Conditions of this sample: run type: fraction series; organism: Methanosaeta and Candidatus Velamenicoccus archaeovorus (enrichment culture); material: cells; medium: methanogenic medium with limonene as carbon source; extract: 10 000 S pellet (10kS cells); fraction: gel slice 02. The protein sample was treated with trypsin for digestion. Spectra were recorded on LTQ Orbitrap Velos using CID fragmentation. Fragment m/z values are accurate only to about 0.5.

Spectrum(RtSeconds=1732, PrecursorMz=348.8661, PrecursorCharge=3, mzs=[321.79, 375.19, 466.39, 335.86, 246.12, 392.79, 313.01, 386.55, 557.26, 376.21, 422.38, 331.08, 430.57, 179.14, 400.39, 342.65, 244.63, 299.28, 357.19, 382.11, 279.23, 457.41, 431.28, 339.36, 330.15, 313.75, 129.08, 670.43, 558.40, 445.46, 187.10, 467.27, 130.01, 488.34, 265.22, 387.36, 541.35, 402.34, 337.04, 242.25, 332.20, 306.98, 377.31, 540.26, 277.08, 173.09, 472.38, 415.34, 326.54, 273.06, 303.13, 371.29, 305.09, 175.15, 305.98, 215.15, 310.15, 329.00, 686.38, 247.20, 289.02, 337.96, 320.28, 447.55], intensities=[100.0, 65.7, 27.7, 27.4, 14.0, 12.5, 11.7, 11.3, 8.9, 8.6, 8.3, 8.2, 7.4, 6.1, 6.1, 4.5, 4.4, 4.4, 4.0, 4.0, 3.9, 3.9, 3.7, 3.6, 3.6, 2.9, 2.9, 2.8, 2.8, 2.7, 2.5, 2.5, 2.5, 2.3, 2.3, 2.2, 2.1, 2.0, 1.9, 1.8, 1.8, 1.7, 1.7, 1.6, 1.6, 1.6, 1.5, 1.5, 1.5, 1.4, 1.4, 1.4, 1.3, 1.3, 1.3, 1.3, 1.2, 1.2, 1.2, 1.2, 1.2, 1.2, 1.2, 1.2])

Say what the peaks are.
246.12 (y(2) +AR), 375.19 (y(3) +E), 488.34 (y(4) +I), 244.63 (y(4)++), 466.39 (y(7)++ +KEW), 557.26 (b(4)), 279.23 (b(4)++), 670.43 (b(5) +I), 335.86 (b(5)++), 400.39 (b(6)++ +E), 357.19 (y(3)-H2O), 376.21 (y(3) isotope), 558.40 (b(4) isotope)

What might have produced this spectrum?
1. LKEWIEAR, probability 99%

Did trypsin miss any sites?
Total missed: 1 (after K2).

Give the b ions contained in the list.
b4, b5 and b6.

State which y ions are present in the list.
y2, y3, y4 and y7.